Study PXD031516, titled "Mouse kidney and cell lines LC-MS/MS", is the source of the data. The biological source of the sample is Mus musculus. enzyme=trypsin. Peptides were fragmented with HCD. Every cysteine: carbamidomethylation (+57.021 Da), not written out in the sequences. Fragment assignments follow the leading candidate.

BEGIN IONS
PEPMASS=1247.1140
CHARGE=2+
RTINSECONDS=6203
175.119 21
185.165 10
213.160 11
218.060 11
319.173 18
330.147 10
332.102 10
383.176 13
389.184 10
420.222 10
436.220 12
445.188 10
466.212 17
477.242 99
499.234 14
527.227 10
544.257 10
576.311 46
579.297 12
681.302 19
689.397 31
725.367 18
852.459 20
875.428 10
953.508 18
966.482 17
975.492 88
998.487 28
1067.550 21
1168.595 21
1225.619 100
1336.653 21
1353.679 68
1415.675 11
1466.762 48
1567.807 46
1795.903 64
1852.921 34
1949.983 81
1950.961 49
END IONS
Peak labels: y1 +R (175.119), y3 +GS (319.173), y4 +T (420.222), y5 +G (477.242), y6 +V (576.311), y7 +L (689.397), y8 +Y (852.459), y9 +T (953.508), y10 +N (1067.550), y11 +T (1168.595), y12 +G (1225.619), y13 +Q (1353.679), y14 +L (1466.762), y15 +T (1567.807), y17 +PM (1795.903), y18 +G (1852.921), y19 +P (1949.983), y19 2+ (975.492), b2 +VL (213.160), b5 +GCN (544.257), y13-NH3 (1336.653), y14-NH3 2+ (725.367), y19-H2O 2+ (966.482), b5-NH3 (527.227), b7-NH3 (681.302), a2 (185.165), internal GC (218.060), internal PMT (330.147), internal GCN (332.102), internal PGPM (383.176), internal LGCN (445.188)
Peptide call: VLGCNPGPMTLQGTNTYLVGTGSR, probability 0.99
Modifications: only the fixed ones | Monoisotopic mass: 2492.2152 Da | Error: -0.7 ppm | Share of listed intensity explained: 86% | Bonds covered: 18 of 23 | Measured neutral mass: 2492.213 Da